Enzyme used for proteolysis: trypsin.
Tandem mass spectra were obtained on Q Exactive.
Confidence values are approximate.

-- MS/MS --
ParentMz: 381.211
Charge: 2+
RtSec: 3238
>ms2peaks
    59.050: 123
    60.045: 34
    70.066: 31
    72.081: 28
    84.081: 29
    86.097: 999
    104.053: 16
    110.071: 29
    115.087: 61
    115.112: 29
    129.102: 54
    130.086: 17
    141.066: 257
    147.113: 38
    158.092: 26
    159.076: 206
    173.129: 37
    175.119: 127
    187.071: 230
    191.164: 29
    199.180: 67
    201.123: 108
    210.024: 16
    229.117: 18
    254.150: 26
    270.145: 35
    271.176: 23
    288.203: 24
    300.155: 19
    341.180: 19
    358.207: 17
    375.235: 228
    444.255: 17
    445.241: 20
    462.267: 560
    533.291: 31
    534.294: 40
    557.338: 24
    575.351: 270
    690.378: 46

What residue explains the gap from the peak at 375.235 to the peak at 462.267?
That is a gap of 87.032, so it matches serine (S) (residue mass 87.032).

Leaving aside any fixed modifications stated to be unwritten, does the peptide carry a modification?
Negative.

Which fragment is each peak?
y1 175.119 | y2 288.203 | y3 375.235 | y4 462.267 | y5 575.351 | y6 690.378 | b2 187.071 | b3 300.155 | y1-NH3 158.092 | y2-NH3 271.176 | y3-NH3 358.207 | y4-H2O 444.255 | y4-NH3 445.241 | y5-H2O 557.338 | a2 159.076 | internal-LS-CO 173.129 | internal-LS 201.123 | internal-DL 229.117 | immonium S 60.045 | immonium L/I 86.097

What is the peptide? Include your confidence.
ADLSSLR (confident, 99%)

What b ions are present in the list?
b2 and b3.

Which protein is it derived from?
Pyochelin synthase PchD (pchD, Q9HWG3), residues 305 to 311.